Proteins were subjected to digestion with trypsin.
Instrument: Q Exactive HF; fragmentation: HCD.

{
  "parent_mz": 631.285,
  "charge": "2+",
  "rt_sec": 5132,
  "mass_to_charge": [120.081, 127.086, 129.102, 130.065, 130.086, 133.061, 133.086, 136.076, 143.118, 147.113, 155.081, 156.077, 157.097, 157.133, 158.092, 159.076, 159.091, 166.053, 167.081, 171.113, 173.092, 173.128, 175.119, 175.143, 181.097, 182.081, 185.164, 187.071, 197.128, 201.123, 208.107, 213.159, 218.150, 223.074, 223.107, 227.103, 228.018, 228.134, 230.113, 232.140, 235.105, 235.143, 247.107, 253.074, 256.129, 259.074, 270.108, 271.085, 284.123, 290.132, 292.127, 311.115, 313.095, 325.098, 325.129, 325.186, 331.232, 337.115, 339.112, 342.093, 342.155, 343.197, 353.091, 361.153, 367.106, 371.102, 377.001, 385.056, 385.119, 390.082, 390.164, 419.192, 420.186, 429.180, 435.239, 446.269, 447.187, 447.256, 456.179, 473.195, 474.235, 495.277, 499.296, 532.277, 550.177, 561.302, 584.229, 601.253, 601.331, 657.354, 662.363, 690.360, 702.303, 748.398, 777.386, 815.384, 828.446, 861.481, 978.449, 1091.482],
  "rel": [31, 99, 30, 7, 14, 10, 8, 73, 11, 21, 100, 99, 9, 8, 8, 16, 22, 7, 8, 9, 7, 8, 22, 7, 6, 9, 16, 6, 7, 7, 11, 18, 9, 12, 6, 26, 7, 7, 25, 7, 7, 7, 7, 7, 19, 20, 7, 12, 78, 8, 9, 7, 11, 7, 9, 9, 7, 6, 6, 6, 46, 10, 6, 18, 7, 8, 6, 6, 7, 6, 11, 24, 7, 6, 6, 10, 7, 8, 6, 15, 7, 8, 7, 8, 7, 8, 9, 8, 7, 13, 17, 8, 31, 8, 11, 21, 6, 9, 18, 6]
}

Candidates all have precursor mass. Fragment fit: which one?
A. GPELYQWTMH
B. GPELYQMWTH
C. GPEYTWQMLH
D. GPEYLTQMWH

Selected: D, GPEYLTQMWH. Match counts for b and y ions: 5 for A, 5 for B, 6 for C and 10 for D.

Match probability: 0.99
Matched peaks:
127.09  a2
136.08  immonium Y
155.08  b2
156.08  y1
159.09  immonium W
227.10  internal PE
230.11  internal TQ
256.13  a3
284.12  b3
325.19  internal LTQ-H2O
342.16  y2
343.20  internal LTQ
361.15  internal TQM
390.16  internal PEY
419.19  a4
429.18  b4-H2O
447.19  b4
473.20  y3
474.24  internal LTQM
584.23  y4-NH3
601.25  y4
702.30  y5
815.38  y6
978.45  y7